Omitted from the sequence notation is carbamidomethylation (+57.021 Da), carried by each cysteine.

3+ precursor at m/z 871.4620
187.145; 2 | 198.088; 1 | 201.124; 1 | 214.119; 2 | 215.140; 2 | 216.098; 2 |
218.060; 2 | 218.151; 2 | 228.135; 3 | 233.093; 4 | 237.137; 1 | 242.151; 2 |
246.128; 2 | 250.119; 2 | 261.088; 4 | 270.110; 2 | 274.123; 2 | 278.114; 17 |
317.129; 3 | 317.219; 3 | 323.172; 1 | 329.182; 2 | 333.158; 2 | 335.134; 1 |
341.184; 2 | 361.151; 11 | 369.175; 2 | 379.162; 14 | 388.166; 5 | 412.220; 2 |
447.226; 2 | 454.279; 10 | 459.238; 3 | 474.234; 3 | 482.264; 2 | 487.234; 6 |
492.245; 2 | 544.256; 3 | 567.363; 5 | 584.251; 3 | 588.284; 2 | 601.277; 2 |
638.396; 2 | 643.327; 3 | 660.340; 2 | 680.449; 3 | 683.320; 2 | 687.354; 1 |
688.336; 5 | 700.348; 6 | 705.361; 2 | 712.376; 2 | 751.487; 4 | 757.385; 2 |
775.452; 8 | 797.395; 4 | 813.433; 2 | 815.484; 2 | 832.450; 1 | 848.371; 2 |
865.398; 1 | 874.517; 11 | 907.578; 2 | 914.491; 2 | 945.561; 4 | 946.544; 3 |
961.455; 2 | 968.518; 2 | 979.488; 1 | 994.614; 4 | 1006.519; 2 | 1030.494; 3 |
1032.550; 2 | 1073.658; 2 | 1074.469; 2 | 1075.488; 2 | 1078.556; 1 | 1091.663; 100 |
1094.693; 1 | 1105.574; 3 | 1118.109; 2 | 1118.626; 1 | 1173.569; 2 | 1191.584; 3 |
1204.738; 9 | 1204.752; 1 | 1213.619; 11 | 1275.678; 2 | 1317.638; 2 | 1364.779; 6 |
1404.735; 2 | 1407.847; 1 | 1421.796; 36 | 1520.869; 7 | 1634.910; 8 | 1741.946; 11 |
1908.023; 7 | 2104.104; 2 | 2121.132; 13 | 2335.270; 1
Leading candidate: YNTLGGVCLNVGCIPSK(fo)ALLHVAK
Confidence in the match: likely, 80%
Alternative assignments: YNTLGGVCLNVGCIPS(fo)KALLHVAK (unlikely, 5%)
Localization is not certain.
Observed mass: 2611.364 Da
Labelled peaks (best match): 187.145 is TL-CO internal, 198.088 is NT-H2O internal, 201.124 is y2-NH3, 214.119 is NV internal, 215.140 is TL internal, 216.098 is NT internal, 218.060 is GC internal, 218.151 is y2, 228.135 is LN internal, 237.137 is HV internal, 246.128 is CL-CO internal, 250.119 is a2, 261.088 is b2-NH3, 274.123 is CL internal, 278.114 is b2, 317.129 is GVC internal, 317.219 is y3, 323.172 is PSK(fo)-H2O internal, 329.182 is NTL internal, 341.184 is PSK(fo) internal, 361.151 is b3-H2O, 379.162 is b3, 388.166 is CLN internal, 412.220 is PSK(fo)A internal, 454.279 is y4, 474.234 is b4-H2O, 487.234 is VCLN internal, 492.245 is b4, 567.363 is y5, 588.284 is b6-H2O, 680.449 is y6, 687.354 is b7-H2O, 688.336 is b7-NH3, 705.361 is b7, 751.487 is y7, 848.371 is b8-NH3, 865.398 is b8, 907.578 is y8, 961.455 is b9-NH3, 994.614 is y9, 1032.550 is y19^2, 1073.658 is y10-H2O, 1075.488 is b10-NH3, 1091.663 is y10, 1173.569 is b11-H2O, 1191.584 is b11, 1204.738 is y11, 1364.779 is y12, 1421.796 is y13, 1520.869 is y14, 1634.910 is y15, 1908.023 is y17, 2104.104 is y20-NH3, 2121.132 is y20, 2335.270 is y22

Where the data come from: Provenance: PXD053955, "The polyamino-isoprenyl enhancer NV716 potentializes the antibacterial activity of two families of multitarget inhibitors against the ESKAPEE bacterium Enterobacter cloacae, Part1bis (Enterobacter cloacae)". Source species: Enterobacter cloacae. Conditions of this sample: strain: ATCC 23355; material: cell lysate; extract: streptavidin enrichment of click-labelled proteins. Proteins were proteolysed with trypsin. Acquisition instrument: Q Exactive Plus. Peaks come from MaxQuant's processed lists, in which most multiply charged fragments are given as 1+.